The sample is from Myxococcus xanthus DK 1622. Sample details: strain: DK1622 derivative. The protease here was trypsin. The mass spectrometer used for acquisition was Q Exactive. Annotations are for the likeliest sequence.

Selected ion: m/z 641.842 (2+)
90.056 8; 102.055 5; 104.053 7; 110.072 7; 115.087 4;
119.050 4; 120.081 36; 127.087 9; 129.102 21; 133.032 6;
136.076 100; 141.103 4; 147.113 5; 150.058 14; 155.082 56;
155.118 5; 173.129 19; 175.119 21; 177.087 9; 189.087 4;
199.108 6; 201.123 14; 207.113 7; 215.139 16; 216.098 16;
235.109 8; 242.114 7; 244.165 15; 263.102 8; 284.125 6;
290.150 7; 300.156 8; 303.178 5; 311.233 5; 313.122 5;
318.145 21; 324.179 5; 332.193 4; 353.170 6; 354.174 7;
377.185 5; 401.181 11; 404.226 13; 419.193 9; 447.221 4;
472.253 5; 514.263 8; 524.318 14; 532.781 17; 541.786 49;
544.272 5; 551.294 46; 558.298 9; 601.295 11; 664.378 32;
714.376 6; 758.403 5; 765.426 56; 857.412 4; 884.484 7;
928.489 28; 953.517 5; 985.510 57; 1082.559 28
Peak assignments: 175.119 = y1 | 303.178 = y2 | 404.226 = y3 | 551.294 = y4 | 664.378 = y5 | 765.426 = y6 | 928.489 = y7 | 985.510 = y8 | 1082.559 = y9 | 541.786 = y9^2 | 201.123 = b2 | 324.179 = y5-17^2 | 532.781 = y9-18^2 | 601.295 = b6-18 | 714.376 = b7-18 | 173.129 = a2 | 127.087 = int PG-28 | 155.082 = int PG | 215.139 = int TI | 242.114 = int SPG | 318.145 = int PGY | 377.185 = int FTQ | 419.193 = int PGYT | 120.081 = immonium F | 136.076 = immonium Y
Call: LSPGYTIFTQR (confidence 99%)
Chemical formula: C59H91N15O17; Calculated monoisotopic mass: 1281.6717 Da; Cleavages seen: 9 of 10; Neutral mass: 1281.669 Da; Stretches of unproven order: L1-S2